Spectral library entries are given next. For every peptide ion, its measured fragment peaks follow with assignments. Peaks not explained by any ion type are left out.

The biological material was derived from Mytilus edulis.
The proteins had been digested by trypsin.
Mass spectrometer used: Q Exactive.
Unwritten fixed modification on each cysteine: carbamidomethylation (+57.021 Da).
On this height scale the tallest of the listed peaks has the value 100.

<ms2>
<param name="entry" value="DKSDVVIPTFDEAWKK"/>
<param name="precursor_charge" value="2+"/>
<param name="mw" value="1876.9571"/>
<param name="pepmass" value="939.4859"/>
<peak_list>
<p mz="129.102" i="32" assignment="y1-H2O+"/>
<p mz="226.118" i="14" assignment="b2-H2O+"/>
<p mz="244.128" i="12" assignment="b2+"/>
<p mz="302.134" i="17" assignment="internal SDV"/>
<p mz="313.150" i="5" assignment="b3-H2O+"/>
<p mz="331.161" i="6" assignment="b3+"/>
<p mz="401.202" i="5" assignment="internal SDVV"/>
<p mz="428.177" i="6" assignment="b4-H2O+"/>
<p mz="446.184" i="22" assignment="b4+"/>
<p mz="461.202" i="12" assignment="internal PTFD"/>
<p mz="461.284" i="11" assignment="y3+"/>
<p mz="517.260" i="6" assignment="a5+"/>
<p mz="545.258" i="23" assignment="b5+"/>
<p mz="616.329" i="14" assignment="a6+"/>
<p mz="644.324" i="24" assignment="b6+"/>
<p mz="661.277" i="19" assignment="internal PTFDEA"/>
<p mz="661.373" i="6" assignment="y5+"/>
<p mz="729.414" i="6" assignment="a7+"/>
<p mz="757.408" i="21" assignment="b7+"/>
<p mz="776.390" i="5" assignment="y6+"/>
<p mz="1121.562" i="100" assignment="y9+"/>
<p mz="1234.641" i="31" assignment="y10+"/>
<p mz="1235.644" i="32" assignment="y10+ 13C"/>
<p mz="1333.708" i="23" assignment="y11+"/>
<p mz="1334.708" i="26" assignment="y11+ 13C"/>
<p mz="1634.867" i="6" assignment="y14+"/>
</peak_list>
</ms2>
Confidence: very strong

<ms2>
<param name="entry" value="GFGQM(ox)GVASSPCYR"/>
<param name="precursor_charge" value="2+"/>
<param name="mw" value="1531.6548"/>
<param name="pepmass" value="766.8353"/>
<peak_list>
<p mz="120.080" i="19" assignment="immonium F"/>
<p mz="136.076" i="22" assignment="immonium Y"/>
<p mz="175.119" i="21" assignment="y1+"/>
<p mz="177.102" i="22" assignment="a2+"/>
<p mz="186.087" i="5" assignment="internal GQ"/>
<p mz="205.096" i="20" assignment="b2+"/>
<p mz="578.237" i="14" assignment="y4-NH3+"/>
<p mz="595.266" i="30" assignment="y4+"/>
<p mz="682.294" i="18" assignment="y5+"/>
<p mz="769.327" i="37" assignment="y6+"/>
<p mz="822.354" i="5" assignment="y7-H2O+"/>
<p mz="840.367" i="100" assignment="y7+"/>
<p mz="939.425" i="16" assignment="y8+"/>
<p mz="996.455" i="62" assignment="y9+"/>
<p mz="1079.490" i="33" assignment="y10-CH4SO+"/>
<p mz="1143.498" i="6" assignment="y10+"/>
</peak_list>
</ms2>
Confidence: very strong